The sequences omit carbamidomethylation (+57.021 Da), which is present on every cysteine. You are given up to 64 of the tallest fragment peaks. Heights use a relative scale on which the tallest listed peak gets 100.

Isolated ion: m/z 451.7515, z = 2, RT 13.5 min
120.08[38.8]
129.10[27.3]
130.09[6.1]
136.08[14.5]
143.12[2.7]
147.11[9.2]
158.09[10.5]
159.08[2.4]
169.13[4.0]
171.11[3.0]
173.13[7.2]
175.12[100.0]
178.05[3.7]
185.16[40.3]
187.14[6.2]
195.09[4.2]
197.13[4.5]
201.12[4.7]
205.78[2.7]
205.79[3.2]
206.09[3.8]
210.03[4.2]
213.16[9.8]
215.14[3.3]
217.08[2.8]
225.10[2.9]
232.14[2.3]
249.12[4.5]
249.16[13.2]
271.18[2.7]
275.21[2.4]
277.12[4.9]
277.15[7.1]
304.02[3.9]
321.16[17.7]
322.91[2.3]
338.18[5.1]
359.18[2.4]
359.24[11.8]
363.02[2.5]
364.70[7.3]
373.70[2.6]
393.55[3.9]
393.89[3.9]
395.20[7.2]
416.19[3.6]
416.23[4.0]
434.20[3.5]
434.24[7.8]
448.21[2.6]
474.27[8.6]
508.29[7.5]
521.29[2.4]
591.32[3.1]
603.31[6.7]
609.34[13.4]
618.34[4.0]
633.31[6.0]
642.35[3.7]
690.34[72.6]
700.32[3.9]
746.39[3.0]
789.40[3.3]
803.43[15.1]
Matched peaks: 158.09 y1-NH3, 173.13 int. LS-CO, 175.12 y1, 185.16 a2, 201.12 int. LS, 213.16 b2, 217.08 int. SE, 271.18 y2-NH3, 359.24 y3, 474.27 y4, 603.31 y5, 690.34 y6, 803.43 y7
Candidates, best first:
* VLSEDAIR | almost certain
Theoretical neutral mass: 901.4869 Da
Error: +1.7 ppm
Explained intensity: 48%
Bond coverage: 6 of 7
Protein's organism: Homo sapiens
Likely also present: TGHSLLHTLYGR [z=3] - 159.08 b2, 232.14 y2, 395.20 y3, 508.29 y4, 609.34 b6, 746.39 b7

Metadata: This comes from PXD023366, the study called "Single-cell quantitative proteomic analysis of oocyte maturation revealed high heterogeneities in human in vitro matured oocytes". Sample source (organism): Homo sapiens. Conditions of this sample: material: oocyte (single cell); time: metaphase II; treatment: in vitro maturation. The protease used was trypsin. The instrument in this experiment was Q Exactive HF; ions were fragmented by HCD.